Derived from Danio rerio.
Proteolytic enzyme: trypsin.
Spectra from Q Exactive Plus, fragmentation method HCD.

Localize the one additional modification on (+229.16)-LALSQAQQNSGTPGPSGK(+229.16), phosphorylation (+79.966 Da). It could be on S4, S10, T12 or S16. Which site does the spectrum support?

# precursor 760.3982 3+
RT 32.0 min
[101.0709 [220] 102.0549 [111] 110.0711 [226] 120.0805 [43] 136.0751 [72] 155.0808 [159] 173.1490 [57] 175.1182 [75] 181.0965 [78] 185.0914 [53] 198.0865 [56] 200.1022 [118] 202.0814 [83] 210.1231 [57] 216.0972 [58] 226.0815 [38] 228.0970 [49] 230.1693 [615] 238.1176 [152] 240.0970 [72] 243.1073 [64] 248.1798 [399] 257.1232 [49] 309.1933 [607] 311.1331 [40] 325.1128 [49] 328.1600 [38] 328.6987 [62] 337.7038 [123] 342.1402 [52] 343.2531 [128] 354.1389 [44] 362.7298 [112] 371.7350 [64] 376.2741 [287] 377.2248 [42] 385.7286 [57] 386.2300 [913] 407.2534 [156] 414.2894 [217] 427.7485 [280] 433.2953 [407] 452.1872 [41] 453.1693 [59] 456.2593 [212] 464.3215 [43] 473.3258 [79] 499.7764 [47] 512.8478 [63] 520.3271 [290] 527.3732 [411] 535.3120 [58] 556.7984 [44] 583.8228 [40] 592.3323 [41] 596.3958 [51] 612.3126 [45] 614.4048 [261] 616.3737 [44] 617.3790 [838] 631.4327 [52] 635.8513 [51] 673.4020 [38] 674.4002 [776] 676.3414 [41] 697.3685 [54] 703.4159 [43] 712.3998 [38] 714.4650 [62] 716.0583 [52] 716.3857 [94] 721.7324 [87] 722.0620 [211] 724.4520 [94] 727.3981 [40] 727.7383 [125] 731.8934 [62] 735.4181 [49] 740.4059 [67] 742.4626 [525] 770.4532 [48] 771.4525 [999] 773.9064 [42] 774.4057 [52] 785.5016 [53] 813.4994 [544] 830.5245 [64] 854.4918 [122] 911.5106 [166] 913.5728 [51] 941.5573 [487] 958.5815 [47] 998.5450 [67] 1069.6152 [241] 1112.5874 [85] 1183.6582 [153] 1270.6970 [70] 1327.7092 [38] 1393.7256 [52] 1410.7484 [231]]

Ion evidence (b(10) at 1270.6970 and b(11) at 1327.7092) fits T12, not S10. The observation of y(6)++ at 386.2300, y(4) at 617.3790 and y(6) at 771.4525 is consistent with T12 and inconsistent with S16. b(5) at 742.4626, b(6) at 813.4994 and b(7) at 941.5573 will fit T12 but will not fit S4. T12 bears the modification, and the peptide is (+229.16)-LALSQAQQNSGT(+79.97)PGPSGK(+229.16).

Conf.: 0.99
Peak assignments: 376.2741 y(1) +K(+229.16) | 433.2953 y(2) +G | 520.3271 y(3) +S | 617.3790 y(4) +P | 309.1933 y(4)++ | 674.4002 y(5) +G | 337.7038 y(5)++ | 771.4525 y(6) +P | 386.2300 y(6)++ | 343.2531 b(1) +(+229.16)-L | 414.2894 b(2) +A | 527.3732 b(3) +L | 614.4048 b(4) +S | 742.4626 b(5) +Q | 813.4994 b(6) +A | 941.5573 b(7) +Q | 1069.6152 b(8) +Q | 1183.6582 b(9) +N | 1270.6970 b(10) +S | 1327.7092 b(11) +G | 328.6987 y(5)-H2O++ | 377.2248 y(6)-H2O++ | 854.4918 y(7)-H3PO4 | 427.7485 y(7)-H3PO4++ | 911.5106 y(8)-H3PO4 | 456.2593 y(8)-H3PO4++ | 998.5450 y(9)-H3PO4 | 499.7764 y(9)-H3PO4++ | 1112.5874 y(10)-H3PO4 | 556.7984 y(10)-H3PO4++ | 596.3958 b(4)-H2O | 724.4520 b(5)-H2O | 1410.7484 b(12)-H3PO4 | 714.4650 a(5) | 785.5016 a(6) | 727.7383 precursor-H3PO4+++ | 155.0808 internal PG | 185.0914 internal PS | 198.0865 internal SQ-H2O | 200.1022 internal QA | 202.0814 internal NS | 216.0972 internal SQ | 243.1073 internal QN | 257.1232 internal QQ | 328.1600 internal QAQ | 101.0709 immonium Q | 230.1693 cleaved tag